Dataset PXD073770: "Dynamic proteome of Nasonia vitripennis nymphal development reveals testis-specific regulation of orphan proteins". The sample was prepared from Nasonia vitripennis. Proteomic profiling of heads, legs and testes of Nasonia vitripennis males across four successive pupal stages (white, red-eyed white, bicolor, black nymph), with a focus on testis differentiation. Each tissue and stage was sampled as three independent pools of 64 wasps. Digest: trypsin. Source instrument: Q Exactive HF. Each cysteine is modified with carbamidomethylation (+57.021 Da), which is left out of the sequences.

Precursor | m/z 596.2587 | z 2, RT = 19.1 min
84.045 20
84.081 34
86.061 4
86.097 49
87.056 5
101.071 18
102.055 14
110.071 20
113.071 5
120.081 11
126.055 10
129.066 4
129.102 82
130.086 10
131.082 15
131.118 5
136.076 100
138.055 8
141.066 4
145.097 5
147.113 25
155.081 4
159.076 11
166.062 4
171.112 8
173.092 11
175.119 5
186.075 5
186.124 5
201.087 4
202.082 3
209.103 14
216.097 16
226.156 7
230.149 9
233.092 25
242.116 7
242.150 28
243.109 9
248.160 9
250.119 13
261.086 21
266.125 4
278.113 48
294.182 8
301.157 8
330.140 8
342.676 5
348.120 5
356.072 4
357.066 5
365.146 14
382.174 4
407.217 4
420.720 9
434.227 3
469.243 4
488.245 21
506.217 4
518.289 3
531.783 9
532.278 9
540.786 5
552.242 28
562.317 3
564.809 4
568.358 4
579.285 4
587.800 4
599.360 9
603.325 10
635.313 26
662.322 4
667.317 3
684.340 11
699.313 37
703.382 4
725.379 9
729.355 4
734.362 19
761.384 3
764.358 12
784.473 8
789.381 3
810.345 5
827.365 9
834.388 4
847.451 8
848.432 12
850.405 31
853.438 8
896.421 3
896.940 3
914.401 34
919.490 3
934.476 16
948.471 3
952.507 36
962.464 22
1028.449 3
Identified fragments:
y1	147.11
y6	552.24
y7	699.31
y8	827.37
y9	914.40
y10	1028.45
b2	278.11
b3	365.15
y1-H2O	129.10
y1-NH3	130.09
y2-CH4SO	230.15
y6-CH4SO	488.25
y7-CH4SO	635.31
y8-NH3	810.35
y9-CH4SO	850.41
y10-NH3++	506.22
b2-NH3	261.09
b3-NH3	348.12
a2	250.12
internal-GGS	202.08
internal-NSQ	330.14
Q-NH3 immonium	84.05
K-NH3 immonium	84.08
N immonium	87.06
Q immonium	101.07
F immonium	120.08
Y immonium	136.08
Ranked matches:
1) YNSQFGGSGM[Oxidation]K | 99%
Formula: C50H74N14O18S; Monoisotopic mass: 1190.5026 Da; Precursor mass error: +0.2 ppm; Cleavages seen: 6 of 10